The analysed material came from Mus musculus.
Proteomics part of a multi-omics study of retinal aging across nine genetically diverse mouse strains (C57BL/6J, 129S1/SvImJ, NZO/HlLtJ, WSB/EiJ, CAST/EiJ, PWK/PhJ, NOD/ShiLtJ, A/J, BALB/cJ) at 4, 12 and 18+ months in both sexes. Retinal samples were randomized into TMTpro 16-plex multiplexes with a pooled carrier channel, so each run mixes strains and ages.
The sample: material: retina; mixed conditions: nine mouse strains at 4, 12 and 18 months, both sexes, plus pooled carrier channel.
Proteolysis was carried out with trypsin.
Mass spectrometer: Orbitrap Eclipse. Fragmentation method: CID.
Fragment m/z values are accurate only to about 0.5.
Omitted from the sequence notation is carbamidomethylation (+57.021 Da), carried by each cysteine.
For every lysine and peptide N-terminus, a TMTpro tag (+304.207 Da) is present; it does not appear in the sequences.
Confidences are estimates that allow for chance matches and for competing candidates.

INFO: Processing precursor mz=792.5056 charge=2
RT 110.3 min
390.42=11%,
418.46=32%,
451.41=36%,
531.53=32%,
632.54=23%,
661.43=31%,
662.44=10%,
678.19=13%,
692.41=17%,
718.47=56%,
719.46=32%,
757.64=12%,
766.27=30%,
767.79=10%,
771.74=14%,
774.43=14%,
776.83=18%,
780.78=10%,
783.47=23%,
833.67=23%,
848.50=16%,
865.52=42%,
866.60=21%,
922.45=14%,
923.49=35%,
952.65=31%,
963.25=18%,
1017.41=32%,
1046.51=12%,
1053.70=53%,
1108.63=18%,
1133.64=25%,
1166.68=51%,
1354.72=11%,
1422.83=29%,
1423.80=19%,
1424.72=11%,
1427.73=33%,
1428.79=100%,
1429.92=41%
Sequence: LLTSFGPLK - firm, 99%
PTMs: only the fixed ones
Formula: C63[13C]14H128N12[15N]4O18
Monoisotopic mass: 1582.9944 Da
Error: +1.4 ppm
Explained intensity: 48%
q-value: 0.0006
Protein match: Splicing factor U2AF 65 kDa subunit (U2af2, P26369)
Residues: 278-286
Protein's organism: Mus musculus
Neutral mass: 1582.997 Da
Peptide ends: one end was not made by the enzyme
Annotation: {"390.42": "a1", "418.46": "b1", "451.41": "y1", "531.53": "b2", "632.54": "b3", "661.43": "y3", "662.44": "y3 M+1", "718.47": "y4", "783.47": "precursor-H2O++", "848.50": "b5-H2O or y5-NH3", "865.52": "y5", "923.49": "b6", "952.65": "y6", "1053.70": "y7", "1133.64": "b8", "1166.68": "y8"}